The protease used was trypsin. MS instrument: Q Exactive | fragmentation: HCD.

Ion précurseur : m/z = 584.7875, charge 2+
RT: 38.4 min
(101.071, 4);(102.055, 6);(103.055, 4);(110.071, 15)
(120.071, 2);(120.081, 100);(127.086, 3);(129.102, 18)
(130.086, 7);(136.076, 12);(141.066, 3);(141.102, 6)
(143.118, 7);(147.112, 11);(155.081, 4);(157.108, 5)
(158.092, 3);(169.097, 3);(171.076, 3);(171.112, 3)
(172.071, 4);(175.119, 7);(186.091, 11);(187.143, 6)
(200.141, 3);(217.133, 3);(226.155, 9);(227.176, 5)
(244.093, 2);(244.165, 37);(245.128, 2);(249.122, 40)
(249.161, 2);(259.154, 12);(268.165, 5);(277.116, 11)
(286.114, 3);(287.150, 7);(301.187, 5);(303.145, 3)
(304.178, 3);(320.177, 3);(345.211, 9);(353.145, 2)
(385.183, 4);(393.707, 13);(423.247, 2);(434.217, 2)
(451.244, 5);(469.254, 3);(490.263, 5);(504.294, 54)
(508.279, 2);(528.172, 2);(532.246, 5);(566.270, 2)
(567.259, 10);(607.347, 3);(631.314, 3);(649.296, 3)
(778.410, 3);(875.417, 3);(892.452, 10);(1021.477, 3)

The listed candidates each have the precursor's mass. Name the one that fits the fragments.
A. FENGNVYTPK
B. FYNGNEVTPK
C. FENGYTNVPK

FENGNVYTPK, labeled A. How many b and y ions does each candidate match? 10 for A, 4 for B and 6 for C.

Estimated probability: 99%
Matched peaks: 102.055 (imm. E) | 120.081 (imm. F) | 129.102 (y1-H2O) | 130.086 (y1-NH3) | 136.076 (imm. Y) | 147.112 (y1) | 172.071 (internal NG) | 226.155 (y2-H2O) | 244.093 (internal EN) | 244.165 (y2) | 249.122 (a2) | 277.116 (b2) | 286.114 (internal NGN) | 304.178 (y5 2+) | 345.211 (y3) | 385.183 (internal NGNV) | 490.263 (y4-H2O) | 508.279 (y4) | 607.347 (y5) | 778.410 (y7) | 875.417 (y8-NH3) | 892.452 (y8) | 1021.477 (y9)